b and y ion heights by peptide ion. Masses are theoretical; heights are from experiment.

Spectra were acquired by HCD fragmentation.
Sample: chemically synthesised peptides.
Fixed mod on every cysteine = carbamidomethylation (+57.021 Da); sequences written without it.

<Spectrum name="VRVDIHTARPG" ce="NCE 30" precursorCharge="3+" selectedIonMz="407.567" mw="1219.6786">
<mz>173.092 235.640 256.177 319.672 329.193 360.711 376.214 400.230 411.235 470.272 483.262 501.278 524.804 583.356 638.337</mz>
<RelativeIntensity>0.11 0.02 0.03 0.28 0.07 0.06 0.11 0.18 0.03 1.00 0.12 0.81 0.02 0.34 0.07</RelativeIntensity>
<annotation>"y2" "b4 2+" "b2" "y6 2+" "y3" "b6 2+" "y7 2+" "y4" "b7 2+" "b4" "y9 2+" "y5" "b9 2+" "b5" "y6"</annotation>
</Spectrum>

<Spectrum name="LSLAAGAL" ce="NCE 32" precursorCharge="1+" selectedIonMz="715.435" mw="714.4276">
<mz>132.102 201.123 203.139 260.160 314.207 331.198 385.245 402.235 456.282 513.303 515.319 584.340</mz>
<RelativeIntensity>0.27 0.93 0.44 0.32 0.93 0.41 1.00 0.34 0.41 0.49 0.15 0.41</RelativeIntensity>
<annotation>"y1" "b2" "y2" "y3" "b3" "y4" "b4" "y5" "b5" "b6" "y6" "b7"</annotation>
</Spectrum>

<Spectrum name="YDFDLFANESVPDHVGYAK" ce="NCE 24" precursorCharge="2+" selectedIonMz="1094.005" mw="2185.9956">
<mz>147.113 218.150 279.098 381.213 426.166 438.235 537.303 541.193 654.277 674.362 693.836 767.370 789.389 801.345 823.912 872.383 881.426 886.442 954.960 985.510 986.425 1012.473 1020.952 1072.542 1115.468 1201.585 1301.568 1315.628 1386.665 1533.733 1646.817 1650.707 1749.776 1761.844 1969.860</mz>
<RelativeIntensity>0.02 0.05 0.06 0.03 0.03 0.20 0.10 0.17 0.14 0.12 0.01 0.07 0.02 0.14 0.11 0.11 0.07 1.00 0.15 0.12 0.04 0.03 0.02 0.22 0.11 0.13 0.06 0.26 0.37 0.25 0.03 0.04 0.06 0.02 0.03</RelativeIntensity>
<annotation>"y1" "y2" "b2" "y3" "b3" "y4" "y5" "b4" "b5" "y6" "y13 2+" "y14 2+" "y7" "b6" "y15 2+" "b7" "y16 2+" "y8" "y17 2+" "y9" "b8" "y18 2+" "b18 2+" "y10" "b9" "y11" "b11" "y12" "y13" "y14" "y15" "b14" "b15" "y16" "b17"</annotation>
</Spectrum>

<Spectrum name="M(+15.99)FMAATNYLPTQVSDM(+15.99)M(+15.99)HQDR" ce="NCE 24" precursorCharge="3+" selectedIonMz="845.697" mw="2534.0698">
<mz>175.119 295.111 426.152 497.189 568.226 738.814 795.356 876.888 933.909 984.433 1019.951 1051.393 1055.470 1059.464 1120.990 1194.525 1476.621</mz>
<RelativeIntensity>0.19 1.00 0.65 0.20 0.15 0.45 0.31 0.23 0.32 0.60 0.48 0.19 0.46 0.12 0.70 0.15 0.29</RelativeIntensity>
<annotation>"y1" "b2" "b3" "b4" "b5" "y12 2+" "y13 2+" "y14 2+" "y15 2+" "y16 2+" "y17 2+" "y8" "y18 2+" "b9" "y19 2+" "y20 2+" "y12"</annotation>
</Spectrum>

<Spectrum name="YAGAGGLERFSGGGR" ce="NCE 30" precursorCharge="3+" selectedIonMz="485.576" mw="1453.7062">
<mz>175.119 235.108 292.129 368.696 433.215 518.270 546.781 580.284 582.299 610.810 646.329</mz>
<RelativeIntensity>0.01 0.09 0.05 0.02 0.02 0.04 0.20 0.02 0.07 1.00 0.44</RelativeIntensity>
<annotation>"y1" "b2" "b3" "y7 2+" "y5" "y10 2+" "y11 2+" "y6" "y12 2+" "y13 2+" "y14 2+"</annotation>
</Spectrum>

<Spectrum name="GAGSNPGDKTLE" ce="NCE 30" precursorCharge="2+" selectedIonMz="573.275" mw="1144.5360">
<mz>129.066 148.060 186.087 261.145 273.119 380.198 387.162 437.219 443.207 490.287 499.749 605.314 662.336 759.388 784.358 873.431 885.406 998.490 1017.485</mz>
<RelativeIntensity>0.08 0.29 0.07 0.10 0.06 0.14 0.12 0.06 0.05 0.05 0.04 0.03 0.06 1.00 0.04 0.14 0.13 0.09 0.05</RelativeIntensity>
<annotation>"b2" "y1" "b3" "y2" "b4" "y7 2+" "b5" "y8 2+" "b10 2+" "y4" "b11 2+" "y5" "y6" "y7" "b9" "y8" "b10" "b11" "y10"</annotation>
</Spectrum>

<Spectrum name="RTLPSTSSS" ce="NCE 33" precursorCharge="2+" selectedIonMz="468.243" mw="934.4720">
<mz>106.050 193.082 234.650 258.156 278.166 280.114 371.240 555.325 565.246 656.373 743.405 830.437</mz>
<RelativeIntensity>0.34 0.52 0.09 0.06 0.07 0.05 1.00 0.56 0.05 0.59 0.61 0.15</RelativeIntensity>
<annotation>"y1" "y2" "b4 2+" "b2" "b5 2+" "y3" "b3" "b5" "y6" "b6" "b7" "b8"</annotation>
</Spectrum>

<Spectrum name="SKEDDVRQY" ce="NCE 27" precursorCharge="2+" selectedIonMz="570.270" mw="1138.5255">
<mz>182.081 216.134 310.140 345.177 415.704 460.204 466.241 479.733 526.754 565.309 575.231 674.299 680.336 795.363 830.400 924.406</mz>
<RelativeIntensity>0.02 0.33 0.02 0.12 0.01 0.06 0.07 0.07 0.14 0.31 0.15 0.03 0.12 0.29 0.04 1.00</RelativeIntensity>
<annotation>"y1" "b2" "y2" "b3" "b7 2+" "b4" "y3" "b8 2+" "y8 2+" "y4" "b5" "b6" "y5" "y6" "b7" "y7"</annotation>
</Spectrum>

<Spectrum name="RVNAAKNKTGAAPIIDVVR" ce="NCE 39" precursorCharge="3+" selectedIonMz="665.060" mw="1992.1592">
<mz>175.119 256.177 274.187 370.220 373.256 377.720 406.255 441.257 441.767 477.293 488.283 492.291 505.803 512.294 520.802 556.327 591.839 601.367 640.389 696.907 714.451 741.444 754.432 811.504 882.527 953.578 1010.599 1111.647 1182.670 1239.742</mz>
<RelativeIntensity>0.69 0.04 0.11 0.10 0.77 0.10 0.07 0.22 0.12 0.04 0.19 0.07 0.04 0.56 0.04 0.07 0.12 0.30 0.44 0.02 0.18 0.02 0.24 1.00 0.34 0.16 0.57 0.38 0.02 0.05</RelativeIntensity>
<annotation>"y1" "b2" "y2" "b3" "y3" "b7 2+" "y7 2+" "b4" "b8 2+" "y9 2+" "y4" "b9 2+" "y10 2+" "b5" "b10 2+" "y11 2+" "b12 2+" "y5" "b6" "b14 2+" "y6" "y14 2+" "b7" "y7" "b8" "y9" "y10" "y11" "b12" "y12"</annotation>
</Spectrum>

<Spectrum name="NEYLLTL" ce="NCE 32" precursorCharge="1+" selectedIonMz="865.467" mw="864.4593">
<mz>233.150 244.093 407.156 520.240 633.324</mz>
<RelativeIntensity>0.07 0.46 1.00 0.21 0.03</RelativeIntensity>
<annotation>"y2" "b2" "b3" "b4" "b5"</annotation>
</Spectrum>

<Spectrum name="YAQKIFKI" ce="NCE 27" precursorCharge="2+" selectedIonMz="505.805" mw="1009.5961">
<mz>132.102 235.108 260.197 363.166 388.755 407.265 424.274 440.258 491.261 520.349 604.345 648.444 751.414 776.503 847.540 879.509</mz>
<RelativeIntensity>0.35 1.00 0.53 0.29 0.24 0.35 0.59 0.82 0.24 0.29 0.53 0.53 0.82 0.88 0.53 0.12</RelativeIntensity>
<annotation>"y1" "b2" "y2" "b3" "y6 2+" "y3" "y7 2+" "b7 2+" "b4" "y4" "b5" "y5" "b6" "y6" "y7" "b7"</annotation>
</Spectrum>